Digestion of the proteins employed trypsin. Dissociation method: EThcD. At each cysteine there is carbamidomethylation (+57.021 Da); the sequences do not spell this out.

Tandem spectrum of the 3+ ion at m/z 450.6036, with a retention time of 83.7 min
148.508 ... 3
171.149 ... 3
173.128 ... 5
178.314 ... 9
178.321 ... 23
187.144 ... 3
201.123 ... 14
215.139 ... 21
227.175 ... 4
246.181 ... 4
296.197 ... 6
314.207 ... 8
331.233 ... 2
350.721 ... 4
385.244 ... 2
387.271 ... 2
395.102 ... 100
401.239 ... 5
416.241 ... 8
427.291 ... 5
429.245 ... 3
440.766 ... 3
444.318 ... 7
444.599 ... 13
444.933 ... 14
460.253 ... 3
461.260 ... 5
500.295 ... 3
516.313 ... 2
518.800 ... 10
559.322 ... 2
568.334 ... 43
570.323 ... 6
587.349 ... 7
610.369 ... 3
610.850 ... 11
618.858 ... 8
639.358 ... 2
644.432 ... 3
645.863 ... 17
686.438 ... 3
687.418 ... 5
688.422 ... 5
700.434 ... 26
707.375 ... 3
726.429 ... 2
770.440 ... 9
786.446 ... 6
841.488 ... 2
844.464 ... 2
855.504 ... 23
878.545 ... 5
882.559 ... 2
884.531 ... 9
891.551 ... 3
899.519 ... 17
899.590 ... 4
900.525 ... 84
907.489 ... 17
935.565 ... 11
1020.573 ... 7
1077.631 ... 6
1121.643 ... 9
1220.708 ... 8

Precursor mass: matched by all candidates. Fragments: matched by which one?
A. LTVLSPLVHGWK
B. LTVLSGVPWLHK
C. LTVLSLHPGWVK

Result: C, LTVLSLHPGWVK. b, y, c and z ions with a match: 12 for A, 12 for B and 18 for C.

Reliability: 99%
Fragment matches:
ion	m/z
y2	246.181
y9^2+	518.800
y10^2+	568.334
y11^2+	618.858
z3	416.241
z6	707.375
z8	907.489
z9	1020.573
b2	215.139
b3	314.207
b4	427.291
c3	331.233
c4	444.318
c6	644.432
c8	878.545
c9	935.565
c10	1121.643
c11	1220.708
b3-H2O	296.197
b9-H2O	900.525
a2	187.144
p-H2O^3+	444.599
internal-TV-CO	173.128
internal-TV	201.123
internal-TVLS	401.239
p-H2O^3+ iso1	444.933